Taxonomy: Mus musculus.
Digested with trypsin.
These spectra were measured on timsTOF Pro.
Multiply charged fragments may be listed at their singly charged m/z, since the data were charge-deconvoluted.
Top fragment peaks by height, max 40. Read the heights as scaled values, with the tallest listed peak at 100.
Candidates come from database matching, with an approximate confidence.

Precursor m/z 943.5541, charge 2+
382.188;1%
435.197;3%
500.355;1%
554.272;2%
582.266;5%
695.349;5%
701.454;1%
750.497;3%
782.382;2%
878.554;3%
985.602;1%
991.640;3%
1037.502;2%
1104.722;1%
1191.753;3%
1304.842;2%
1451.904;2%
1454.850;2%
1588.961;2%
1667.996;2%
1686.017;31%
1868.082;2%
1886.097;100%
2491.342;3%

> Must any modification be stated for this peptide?
None.

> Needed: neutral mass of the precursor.
Subtract 1.00728 from the m/z and multiply the result by 2: 1885.094 Da.

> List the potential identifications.
AEPHFLSILQHLLLVR (near certain)

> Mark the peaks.
mz,ion
382.188,PHF internal
435.197,b4
500.355,y4
554.272,a5
582.266,b5
695.349,b6
750.497,y6
782.382,b7
878.554,y7
991.640,y8
1104.722,y9
1191.753,y10
1304.842,y11
1451.904,y12
1588.961,y13
1667.996,y14-H2O
1686.017,y14
1886.097,parent

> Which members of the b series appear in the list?
b4, b5, b6 and b7.